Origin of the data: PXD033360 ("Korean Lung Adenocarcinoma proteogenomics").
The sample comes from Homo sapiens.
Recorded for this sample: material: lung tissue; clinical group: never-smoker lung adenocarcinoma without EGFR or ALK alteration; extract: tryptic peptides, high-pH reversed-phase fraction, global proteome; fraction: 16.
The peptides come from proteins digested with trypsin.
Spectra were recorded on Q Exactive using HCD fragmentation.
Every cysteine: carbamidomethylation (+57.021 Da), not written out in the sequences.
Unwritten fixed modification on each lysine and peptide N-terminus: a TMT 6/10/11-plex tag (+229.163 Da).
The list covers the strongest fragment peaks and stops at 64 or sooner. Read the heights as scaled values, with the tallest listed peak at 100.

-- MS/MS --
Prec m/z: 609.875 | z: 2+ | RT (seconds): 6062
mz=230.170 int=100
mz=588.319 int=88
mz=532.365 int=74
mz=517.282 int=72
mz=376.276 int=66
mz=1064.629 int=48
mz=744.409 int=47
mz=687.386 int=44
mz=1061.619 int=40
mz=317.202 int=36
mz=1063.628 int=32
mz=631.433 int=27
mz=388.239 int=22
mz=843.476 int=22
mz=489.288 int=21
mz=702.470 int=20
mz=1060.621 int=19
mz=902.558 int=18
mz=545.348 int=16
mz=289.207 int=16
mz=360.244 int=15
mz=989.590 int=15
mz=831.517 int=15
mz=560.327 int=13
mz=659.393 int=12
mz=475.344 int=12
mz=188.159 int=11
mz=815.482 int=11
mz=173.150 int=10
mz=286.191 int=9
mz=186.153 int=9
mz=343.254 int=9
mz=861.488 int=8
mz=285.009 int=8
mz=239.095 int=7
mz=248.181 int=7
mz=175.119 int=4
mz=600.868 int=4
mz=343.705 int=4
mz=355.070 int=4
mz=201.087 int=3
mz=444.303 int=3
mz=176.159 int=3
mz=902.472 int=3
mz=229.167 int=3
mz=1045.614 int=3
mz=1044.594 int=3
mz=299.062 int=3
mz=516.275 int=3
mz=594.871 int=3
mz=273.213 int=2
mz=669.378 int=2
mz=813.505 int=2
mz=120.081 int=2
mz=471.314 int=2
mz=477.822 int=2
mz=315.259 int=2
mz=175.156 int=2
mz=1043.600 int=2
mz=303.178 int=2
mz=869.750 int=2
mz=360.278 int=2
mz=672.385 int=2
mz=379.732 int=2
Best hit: SAEAVGVK (secure, 99%)
Modifications: only the fixed ones
Chemical formula: C48[13C]8H97N11[15N]2O16
Share of listed intensity explained: 71%
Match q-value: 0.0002
Protein: Replication protein A 70 kDa DNA-binding subunit (RPA1, P27694)
Residues whose order the peaks leave open: none
Assignments: internal-AE (201.087); cleaved tag (230.170); a1 (289.207); b1 (317.202); a2 (360.244); y1 (376.276); b2 (388.239); y2 (475.344); a3 (489.288); b3 (517.282); y3 (532.365); a4 (560.327); b4 (588.319); parent-H2O²⁺ (600.868); y4 (631.433); a5 (659.393); b5-H2O (669.378); b5 (687.386); y5 (702.470); b6 (744.409); y6-H2O (813.505); a7 (815.482); y6 (831.517); b7 (843.476); y7 (902.558)